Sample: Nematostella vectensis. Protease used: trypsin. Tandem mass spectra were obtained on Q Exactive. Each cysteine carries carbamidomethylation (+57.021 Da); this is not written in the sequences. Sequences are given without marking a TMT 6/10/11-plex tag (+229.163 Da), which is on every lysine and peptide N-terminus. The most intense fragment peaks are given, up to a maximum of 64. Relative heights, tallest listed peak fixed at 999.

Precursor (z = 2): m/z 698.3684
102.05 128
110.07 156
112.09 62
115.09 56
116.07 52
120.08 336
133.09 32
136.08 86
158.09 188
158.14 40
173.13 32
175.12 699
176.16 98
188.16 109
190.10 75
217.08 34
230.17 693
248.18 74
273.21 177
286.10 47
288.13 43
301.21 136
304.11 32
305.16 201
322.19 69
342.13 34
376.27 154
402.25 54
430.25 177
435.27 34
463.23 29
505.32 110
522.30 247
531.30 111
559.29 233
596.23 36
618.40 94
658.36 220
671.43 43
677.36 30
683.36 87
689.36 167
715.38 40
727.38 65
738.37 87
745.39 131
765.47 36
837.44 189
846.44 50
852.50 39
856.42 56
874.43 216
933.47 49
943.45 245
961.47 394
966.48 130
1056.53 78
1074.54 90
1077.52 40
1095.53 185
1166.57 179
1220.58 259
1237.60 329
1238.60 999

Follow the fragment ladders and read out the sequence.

A precursor at m/z 698.3684 with charge 2+ means a neutral mass of 1394.722 Da.

y ions read from the C-terminal end; the starting point is water plus a proton (19.018):
y1 175.12: +156.10 = R
y2 322.19: +147.07 = F
y3 435.27: +113.08 = L/I
y4 522.30: +87.03 = S
y6 738.37: +216.07 = a mass that would fit D + T, or E + S
y7 837.44: +99.07 = V
y8 966.48: +129.04 = E
y9 1095.53: +129.05 = E
MH+ minus the last y ion: 300.20 = A with the terminal +229.16

b fragments, read from the N-terminus, starting with one proton (1.007):
b1 301.21: +300.20 = A with the terminal +229.16
b2 430.25: +129.04 = E
b3 559.29: +129.04 = E
b4 658.36: +99.07 = V
b5 745.39: +87.03 = S
b6 874.43: +129.04 = E
b7 961.47: +87.04 = S
b8 1074.54: +113.07 = L/I
How far from the last b ion to MH+ minus water? 303.18 = a mass that would fit F + R

The peptide AEEVSESIFR is the match, with a theoretical mass of 1394.724 Da. Note that the steps do not separate L from I.

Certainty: 99%
Peak labels:
175.12  y1
230.17  whole tag
961.47  b7
120.08  immonium F
522.30  y4
943.45  b7-H2O
559.29  b3
658.36  b4
874.43  b6
305.16  y2-NH3
837.44  y7
158.09  y1-NH3
1095.53  y9
273.21  a1
430.25  b2
689.36  prec-H2O^2+
301.21  b1
745.39  b5
966.48  y8
102.05  immonium E
531.30  a3
1074.54  b8
738.37  y6
1056.53  b8-H2O
322.19  y2
727.38  b5-H2O
112.09  immonium R-NH3
856.42  b6-H2O
402.25  a2
846.44  a6
933.47  a7
286.10  int SES-H2O
1077.52  y9-H2O
217.08  int SE
435.27  y3
304.11  int SES